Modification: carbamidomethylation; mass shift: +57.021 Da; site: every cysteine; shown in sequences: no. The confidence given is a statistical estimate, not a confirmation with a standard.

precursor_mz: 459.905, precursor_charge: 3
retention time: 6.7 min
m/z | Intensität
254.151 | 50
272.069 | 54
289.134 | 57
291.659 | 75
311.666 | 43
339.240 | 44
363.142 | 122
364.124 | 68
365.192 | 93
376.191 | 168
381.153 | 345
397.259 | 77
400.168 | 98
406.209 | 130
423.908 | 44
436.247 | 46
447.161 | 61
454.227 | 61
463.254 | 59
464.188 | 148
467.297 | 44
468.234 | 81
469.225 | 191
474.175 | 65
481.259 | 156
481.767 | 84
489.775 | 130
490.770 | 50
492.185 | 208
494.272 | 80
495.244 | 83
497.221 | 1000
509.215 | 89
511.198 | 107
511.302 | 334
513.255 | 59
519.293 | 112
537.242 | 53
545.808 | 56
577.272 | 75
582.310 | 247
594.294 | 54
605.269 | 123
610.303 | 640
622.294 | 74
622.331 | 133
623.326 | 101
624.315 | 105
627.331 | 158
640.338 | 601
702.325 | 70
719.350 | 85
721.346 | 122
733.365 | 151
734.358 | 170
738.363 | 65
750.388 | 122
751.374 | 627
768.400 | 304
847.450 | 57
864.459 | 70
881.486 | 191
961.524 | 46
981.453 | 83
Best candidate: [-18.0106]-ECKPLQENHIK, probability 75%
Precursor neutral mass: 1376.693 Da
Fragment ions: b_2 272.07, int. CK 289.13, y_5-18^2+ 311.67, int. KPL 339.24, int. ENH-18 363.14, int. NHI 365.19, y_6-17^2+ 376.19, int. ENH 381.15, y_3 397.26, b_3 400.17, precursor-17^3+ 454.23, int. KPLQ 467.30, a_4 469.23, y_8-17^2+ 481.26, y_8^2+ 489.78, y_4-17 494.27, b_4 497.22, int. QENH 509.22, y_4 511.30, a_5 582.31, b_5 610.30, y_5-18 622.33, y_5-17 623.33, y_5 640.34, int. PLQENH 719.35, b_6-17 721.35, b_6 738.36, y_6-18 750.39, y_6-17 751.37, y_6 768.40, y_7-17 864.46, y_7 881.49, y_8-17 961.52, b_8 981.45

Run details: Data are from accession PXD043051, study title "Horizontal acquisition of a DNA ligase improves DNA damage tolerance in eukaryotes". The sample originates from Adineta vaga. Conditions of this sample: material: whole animal soluble protein extract. The digestion used trypsin. Instrument used: timsTOF Pro.